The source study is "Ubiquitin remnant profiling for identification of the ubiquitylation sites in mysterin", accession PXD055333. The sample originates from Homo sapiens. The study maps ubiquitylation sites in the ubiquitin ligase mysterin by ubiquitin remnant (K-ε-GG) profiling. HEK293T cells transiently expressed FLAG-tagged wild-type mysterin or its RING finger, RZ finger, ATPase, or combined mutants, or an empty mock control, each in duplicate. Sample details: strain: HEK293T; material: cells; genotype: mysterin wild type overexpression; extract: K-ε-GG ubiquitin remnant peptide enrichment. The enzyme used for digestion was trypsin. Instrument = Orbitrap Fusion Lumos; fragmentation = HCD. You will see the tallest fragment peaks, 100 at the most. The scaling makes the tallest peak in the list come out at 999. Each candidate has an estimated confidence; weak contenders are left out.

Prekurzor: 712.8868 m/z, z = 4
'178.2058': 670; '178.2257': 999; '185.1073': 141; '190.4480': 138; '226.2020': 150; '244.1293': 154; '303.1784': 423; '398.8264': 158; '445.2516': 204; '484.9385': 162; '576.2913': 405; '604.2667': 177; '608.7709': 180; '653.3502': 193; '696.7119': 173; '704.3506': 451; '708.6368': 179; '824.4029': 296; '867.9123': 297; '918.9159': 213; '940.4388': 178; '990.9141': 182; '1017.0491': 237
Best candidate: SVLVK(+114.04)QTIAHQQQQLTNLQMAAQR
Confidence: 60%
Neutral mass: 2847.518 Da
Peak identities: 303.1784 is y2; 445.2516 is y4; 576.2913 is y5; 704.3506 is y6; 708.6368 is p-NH3++++